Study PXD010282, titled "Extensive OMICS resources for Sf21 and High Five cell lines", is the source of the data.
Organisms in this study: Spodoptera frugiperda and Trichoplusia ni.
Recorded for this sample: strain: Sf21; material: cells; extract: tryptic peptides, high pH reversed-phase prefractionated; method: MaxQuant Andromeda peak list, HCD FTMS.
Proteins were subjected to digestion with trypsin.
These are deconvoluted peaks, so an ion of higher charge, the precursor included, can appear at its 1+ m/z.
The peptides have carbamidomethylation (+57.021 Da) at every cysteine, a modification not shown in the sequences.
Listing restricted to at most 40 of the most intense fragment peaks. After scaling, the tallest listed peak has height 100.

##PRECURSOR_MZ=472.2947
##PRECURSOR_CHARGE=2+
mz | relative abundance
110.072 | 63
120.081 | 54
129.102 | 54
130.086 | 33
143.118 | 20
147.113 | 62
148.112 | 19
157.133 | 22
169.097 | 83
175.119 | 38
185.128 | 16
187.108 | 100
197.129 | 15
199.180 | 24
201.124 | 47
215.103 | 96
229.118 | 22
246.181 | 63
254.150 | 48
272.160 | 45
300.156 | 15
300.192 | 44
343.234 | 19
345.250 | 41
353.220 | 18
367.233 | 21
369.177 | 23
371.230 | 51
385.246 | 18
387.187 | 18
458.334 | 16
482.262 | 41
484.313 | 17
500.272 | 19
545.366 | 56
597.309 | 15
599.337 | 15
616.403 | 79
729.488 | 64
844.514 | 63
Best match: VDLASLVVK (near certain)
Backbone bonds with an ion: 8 of 8; Precursor neutral mass: 942.575 Da
Annotated peaks:
y1-H2O: 129.102
y1-NH3: 130.086
y1: 147.113
internal-LA-CO: 157.133
internal-LA: 185.128
a2: 187.108
internal-SL: 201.124
b2: 215.103
internal-DL: 229.118
y2: 246.181
internal-LAS-H2O: 254.150
internal-LAS: 272.160
internal-DLA: 300.156
a3: 300.192
y3: 345.250
internal-ASLV: 371.230
internal-LASL: 385.246
internal-DLAS: 387.187
y4: 458.334
y5: 545.366
b6: 599.337
y6: 616.403
y7: 729.488
y8: 844.514